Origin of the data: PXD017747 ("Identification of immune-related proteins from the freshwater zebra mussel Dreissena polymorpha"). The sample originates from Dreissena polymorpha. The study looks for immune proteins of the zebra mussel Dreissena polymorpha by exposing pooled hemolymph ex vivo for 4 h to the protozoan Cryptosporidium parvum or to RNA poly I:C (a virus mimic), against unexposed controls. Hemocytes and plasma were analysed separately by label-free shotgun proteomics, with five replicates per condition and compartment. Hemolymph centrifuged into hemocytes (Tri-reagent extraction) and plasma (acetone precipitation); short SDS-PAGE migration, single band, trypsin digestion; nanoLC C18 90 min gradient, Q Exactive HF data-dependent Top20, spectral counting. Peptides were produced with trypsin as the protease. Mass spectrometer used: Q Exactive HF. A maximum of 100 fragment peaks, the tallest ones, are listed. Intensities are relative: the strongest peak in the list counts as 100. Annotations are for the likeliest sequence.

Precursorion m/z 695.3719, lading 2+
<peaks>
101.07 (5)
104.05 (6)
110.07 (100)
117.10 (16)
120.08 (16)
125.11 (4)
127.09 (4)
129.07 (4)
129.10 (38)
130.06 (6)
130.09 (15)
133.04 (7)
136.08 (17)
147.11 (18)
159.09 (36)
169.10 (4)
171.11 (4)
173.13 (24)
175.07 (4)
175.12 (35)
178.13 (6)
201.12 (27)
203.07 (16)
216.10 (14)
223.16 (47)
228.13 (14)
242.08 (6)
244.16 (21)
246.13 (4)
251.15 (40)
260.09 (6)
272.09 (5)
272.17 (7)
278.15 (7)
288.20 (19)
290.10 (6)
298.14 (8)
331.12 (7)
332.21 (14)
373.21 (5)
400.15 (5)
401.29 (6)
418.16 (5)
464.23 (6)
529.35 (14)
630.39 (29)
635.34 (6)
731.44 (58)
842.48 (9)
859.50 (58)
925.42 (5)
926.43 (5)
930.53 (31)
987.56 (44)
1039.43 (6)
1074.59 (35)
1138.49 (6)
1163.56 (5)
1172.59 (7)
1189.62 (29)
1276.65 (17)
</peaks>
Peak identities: imm. Q 101.07, int. GA 129.07, a2 173.13, int. SD-CO 175.07, y1 175.12, b2 201.12, int. SD 203.07, int. SGA 216.10, int. DSG-H2O 242.08, int. DSG 260.09, int. SDS-H2O 272.09, y2 288.20, int. SDS 290.10, b3-H2O 298.14, int. DSGA 331.12, y3 401.29, y4 529.35, y5 630.39, y6 731.44, y7-NH3 842.48, y7 859.50, y8 930.53, y9 987.56, y10 1074.59, y11-NH3 1172.59, y11 1189.62, y12 1276.65
Leading candidate: LSDSGAQTTQLLR, almost certain, 99%
Formula: C57H100N18O22
Calculated monoisotopic mass: 1388.7260 Da
Precursor mass error: +2.4 ppm
Share of listed intensity explained: 51%
Bond coverage: 12 of 12
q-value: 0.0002
From protein: VWFA domain-containing protein (DPMN_006182, A0A9D4MTM5)
Protein positions: 304-316
Measured neutral mass: 1388.729 Da
Order taken from the database: none